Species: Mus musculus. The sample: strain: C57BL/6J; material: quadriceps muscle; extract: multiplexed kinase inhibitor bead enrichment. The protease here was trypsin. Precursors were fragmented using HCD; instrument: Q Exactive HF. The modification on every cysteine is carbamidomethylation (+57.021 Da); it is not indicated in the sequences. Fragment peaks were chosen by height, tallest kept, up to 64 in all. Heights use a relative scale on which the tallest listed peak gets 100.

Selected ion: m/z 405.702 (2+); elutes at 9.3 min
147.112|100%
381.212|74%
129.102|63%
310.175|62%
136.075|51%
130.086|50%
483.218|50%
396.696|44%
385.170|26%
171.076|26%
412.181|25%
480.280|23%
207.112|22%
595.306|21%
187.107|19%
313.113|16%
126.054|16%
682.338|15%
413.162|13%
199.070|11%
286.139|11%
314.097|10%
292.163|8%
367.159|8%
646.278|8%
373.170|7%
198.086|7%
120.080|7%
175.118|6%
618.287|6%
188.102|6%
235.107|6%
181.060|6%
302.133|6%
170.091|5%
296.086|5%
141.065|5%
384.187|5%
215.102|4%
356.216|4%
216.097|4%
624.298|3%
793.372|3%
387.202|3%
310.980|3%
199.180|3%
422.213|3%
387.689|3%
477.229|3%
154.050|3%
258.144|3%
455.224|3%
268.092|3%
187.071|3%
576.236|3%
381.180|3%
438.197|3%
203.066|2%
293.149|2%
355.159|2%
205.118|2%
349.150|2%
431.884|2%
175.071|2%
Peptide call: QSDVAYK
Estimated confidence: high
Other candidates: nothing close
Calculated monoisotopic mass: 809.3919 Da; Matched intensity: 80%; Backbone bonds with an ion: 6 of 6; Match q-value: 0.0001; Order taken from the database: none
Assignments: 147.112 (y1 +K), 310.175 (y2 +Y), 381.212 (y3 +A), 480.280 (y4 +V), 595.306 (y5 +D), 682.338 (y6 +S), 216.097 (b2 +QS), 129.102 (y1-H2O), 130.086 (y1-NH3), 292.163 (y2-H2O), 293.149 (y2-NH3), 198.086 (b2-H2O), 199.070 (b2-NH3), 313.113 (b3-H2O), 314.097 (b3-NH3), 412.181 (b4-H2O), 413.162 (b4-NH3), 483.218 (b5-H2O), 646.278 (b6-H2O), 188.102 (a2), 396.696 (parent-H2O++), 175.071 (internal-SD-CO), 187.107 (internal-DV-CO), 203.066 (internal-SD), 207.112 (internal-AY-CO), 215.102 (internal-DV), 235.107 (internal-AY), 286.139 (internal-DVA), 302.133 (internal-SDV), 373.170 (internal-SDVA), 136.075 (Imm-Y)